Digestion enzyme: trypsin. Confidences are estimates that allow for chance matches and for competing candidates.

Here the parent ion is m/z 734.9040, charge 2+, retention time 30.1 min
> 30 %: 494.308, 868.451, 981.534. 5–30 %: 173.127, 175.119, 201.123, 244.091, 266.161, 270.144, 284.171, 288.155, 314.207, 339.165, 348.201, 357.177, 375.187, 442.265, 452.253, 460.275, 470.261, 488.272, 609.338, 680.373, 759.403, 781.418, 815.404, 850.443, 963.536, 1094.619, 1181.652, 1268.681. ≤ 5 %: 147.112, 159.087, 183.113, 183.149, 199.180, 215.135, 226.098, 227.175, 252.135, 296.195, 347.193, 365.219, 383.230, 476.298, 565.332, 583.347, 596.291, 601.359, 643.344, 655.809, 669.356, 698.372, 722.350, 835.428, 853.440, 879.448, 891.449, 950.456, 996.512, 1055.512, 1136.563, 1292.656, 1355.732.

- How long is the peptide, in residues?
  Its length is 14 residues.

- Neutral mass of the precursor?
  A neutral mass of 1467.793 Da follows from (m/z − 1.00728) × 2.

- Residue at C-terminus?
  It is lysine (K).

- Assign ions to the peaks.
  y1 147.112
y2 284.171
y4 494.308
y5 609.338
y6 680.373
y7 781.418
y8 868.451
y9 981.534
y10 1094.619
y11 1181.652
y12 1268.681
b2 201.123
b3 288.155
b4 375.187
b5 488.272
b6 601.359
y2-H2O 266.161
y4-H2O 476.298
y8-H2O 850.443
y13-H2O^2 669.356
b2-H2O 183.113
b3-H2O 270.144
b4-H2O 357.177
b5-H2O 470.261
b6-H2O 583.347
a2 173.127
a4 347.193
a5 460.275
internal LL-CO 199.180
internal LL 227.175
internal SLL-H2O 296.195
internal SLL 314.207
internal PLH 348.201

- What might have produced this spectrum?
  LSSSLLSTADPLHK
Est. probability: 99%

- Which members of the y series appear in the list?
  y1, y2, y4, y5, y6, y7, y8, y9, y10, y11 and y12.

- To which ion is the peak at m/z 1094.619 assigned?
  At m/z 1094.619: y10, corresponding to the last 10 residues (LLSTADPLHK), charge 1+.